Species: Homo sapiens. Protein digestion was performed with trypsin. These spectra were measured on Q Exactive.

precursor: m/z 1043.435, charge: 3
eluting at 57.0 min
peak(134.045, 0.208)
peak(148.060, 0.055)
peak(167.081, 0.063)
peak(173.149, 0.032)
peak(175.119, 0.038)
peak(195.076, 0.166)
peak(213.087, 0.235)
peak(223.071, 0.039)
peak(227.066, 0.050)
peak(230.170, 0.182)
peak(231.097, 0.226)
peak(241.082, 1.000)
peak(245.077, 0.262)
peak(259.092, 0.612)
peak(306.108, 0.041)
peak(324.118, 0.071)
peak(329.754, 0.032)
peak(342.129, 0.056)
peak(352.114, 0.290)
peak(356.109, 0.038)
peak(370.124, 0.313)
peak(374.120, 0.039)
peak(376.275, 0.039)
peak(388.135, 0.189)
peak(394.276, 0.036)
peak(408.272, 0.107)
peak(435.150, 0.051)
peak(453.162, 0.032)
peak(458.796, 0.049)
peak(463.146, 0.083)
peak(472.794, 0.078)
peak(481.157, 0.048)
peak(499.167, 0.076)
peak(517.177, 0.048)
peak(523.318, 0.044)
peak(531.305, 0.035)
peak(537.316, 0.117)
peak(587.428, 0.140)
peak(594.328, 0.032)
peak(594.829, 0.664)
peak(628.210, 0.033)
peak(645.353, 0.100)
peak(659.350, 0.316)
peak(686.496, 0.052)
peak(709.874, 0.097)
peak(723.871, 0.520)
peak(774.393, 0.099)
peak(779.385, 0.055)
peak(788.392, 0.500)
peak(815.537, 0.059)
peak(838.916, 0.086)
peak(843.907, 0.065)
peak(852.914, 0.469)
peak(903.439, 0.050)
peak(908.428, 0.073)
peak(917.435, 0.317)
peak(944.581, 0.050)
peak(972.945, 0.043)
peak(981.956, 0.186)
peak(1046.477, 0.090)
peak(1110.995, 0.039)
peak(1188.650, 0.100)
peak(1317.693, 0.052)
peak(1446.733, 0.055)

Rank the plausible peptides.
[TMT6plex]-K[TMT6plex]VEEEDEEEEEEEEEEEEEED
Confidence: 0.99
Other candidates: none close

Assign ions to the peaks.
134.045 [y1], 230.170 [cleaved tag], 231.097 [int EE-CO], 241.082 [int EE-H2O], 245.077 [y2-H2O], 259.092 [int EE], 370.124 [int EEE-H2O], 374.120 [y3-H2O], 388.135 [int EEE], 408.272 [b3++], 472.794 [b4++], 517.177 [int EEEE], 537.316 [b5++], 587.428 [b1], 594.829 [b6++], 659.350 [b7++], 686.496 [b2], 723.871 [b8++], 779.385 [b9-H2O++], 788.392 [b9++], 815.537 [b3], 843.907 [b10-H2O++], 852.914 [b10++], 908.428 [b11-H2O++], 917.435 [b11++], 944.581 [b4], 972.945 [b12-H2O++], 981.956 [b12++], 1046.477 [b13++], 1110.995 [b14++], 1188.650 [b6], 1317.693 [b7], 1446.733 [b8]